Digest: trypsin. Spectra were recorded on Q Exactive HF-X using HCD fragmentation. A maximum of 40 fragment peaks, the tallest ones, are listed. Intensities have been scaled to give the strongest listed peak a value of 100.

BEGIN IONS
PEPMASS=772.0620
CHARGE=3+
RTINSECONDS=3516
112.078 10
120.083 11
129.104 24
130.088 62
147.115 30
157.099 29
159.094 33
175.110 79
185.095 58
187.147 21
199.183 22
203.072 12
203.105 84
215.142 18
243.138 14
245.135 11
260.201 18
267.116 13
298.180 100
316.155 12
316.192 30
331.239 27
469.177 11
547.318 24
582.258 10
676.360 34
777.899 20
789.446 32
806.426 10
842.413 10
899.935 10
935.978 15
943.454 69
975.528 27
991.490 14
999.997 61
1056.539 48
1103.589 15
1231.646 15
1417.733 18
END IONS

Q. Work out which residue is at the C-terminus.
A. Lysine [K].

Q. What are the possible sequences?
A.
1) TTLLSDEHWQQWLETDALK (very high, 99%)

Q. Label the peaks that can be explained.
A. y1-H2O = 129.10; y1-NH3 = 130.09; y1 = 147.12; immonium W = 159.09; a2 = 175.11; b2-H2O = 185.10; internal TL-CO = 187.15; b2 = 203.11; internal TL = 215.14; internal LE = 243.14; y2 = 260.20; b3-H2O = 298.18; internal LSD = 316.16; b3 = 316.19; y3 = 331.24; internal SDEH = 469.18; y5 = 547.32; y6 = 676.36; y12 2+ = 777.90; y7 = 789.45; y14 2+ = 899.94; y15 2+ = 943.45; y8 = 975.53; y16-NH3 2+ = 991.49; y16 2+ = 1000.00; y17 2+ = 1056.54; y9 = 1103.59; y10 = 1231.65; y11 = 1417.73

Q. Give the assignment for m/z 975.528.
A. Peak m/z 975.528 -> y8: the last 8 residues (WLETDALK), charge 1+.